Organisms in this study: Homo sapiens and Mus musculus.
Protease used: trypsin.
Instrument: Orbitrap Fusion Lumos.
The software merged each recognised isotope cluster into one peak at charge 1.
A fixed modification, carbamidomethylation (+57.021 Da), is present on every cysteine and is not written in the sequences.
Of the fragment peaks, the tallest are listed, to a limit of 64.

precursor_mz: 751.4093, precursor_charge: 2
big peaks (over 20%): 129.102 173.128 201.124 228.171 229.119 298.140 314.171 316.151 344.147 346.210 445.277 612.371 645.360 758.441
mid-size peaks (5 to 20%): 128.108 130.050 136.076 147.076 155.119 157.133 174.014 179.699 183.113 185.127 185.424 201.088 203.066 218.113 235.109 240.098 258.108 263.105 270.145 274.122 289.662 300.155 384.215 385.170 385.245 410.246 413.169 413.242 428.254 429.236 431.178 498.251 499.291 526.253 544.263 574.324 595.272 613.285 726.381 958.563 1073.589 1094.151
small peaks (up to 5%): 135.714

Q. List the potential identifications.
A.
1. SLDLDSIIAEVKAQ [confident, 99%]

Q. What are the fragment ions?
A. 316.151 [b(3)] | 173.128 [a(2)] | 201.124 [b(2)] | 346.210 [y(3)] | 314.171 [internal-IAE] | 298.140 [b(3)-H2O] | 229.119 [internal-LD] | 228.171 [internal-VK] | 758.441 [y(7)] | 645.360 [y(6)] | 445.277 [y(4)] | 344.147 [internal-DLD] | 413.242 [internal-IAEV] | 526.253 [b(5)-H2O] | 574.324 [y(5)] | 300.155 [internal-AEV] | 544.263 [b(5)] | 147.076 [y(1)] | 201.088 [y(2)-NH3] | 958.563 [y(9)] | 613.285 [b(6)-H2O] | 429.236 [b(4)] | 218.113 [y(2)] | 428.254 [y(4)-NH3] | 385.245 [internal-SIIA] | 431.178 [internal-DLDS] | 185.127 [internal-IA] | 1073.589 [y(10)] | 157.133 [internal-IA-CO] | 183.113 [b(2)-H2O] | 203.066 [internal-DS] | 130.050 [y(1)-NH3]

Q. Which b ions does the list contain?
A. b2, b3, b4 and b5.

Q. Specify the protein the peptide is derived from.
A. Keratin, type II cytoskeletal 1 (KRT1, P04264, Homo sapiens), residues 344 to 357 (other genes whose proteins hold it: 4).

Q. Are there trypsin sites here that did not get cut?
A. Missed sites: 1, after K12.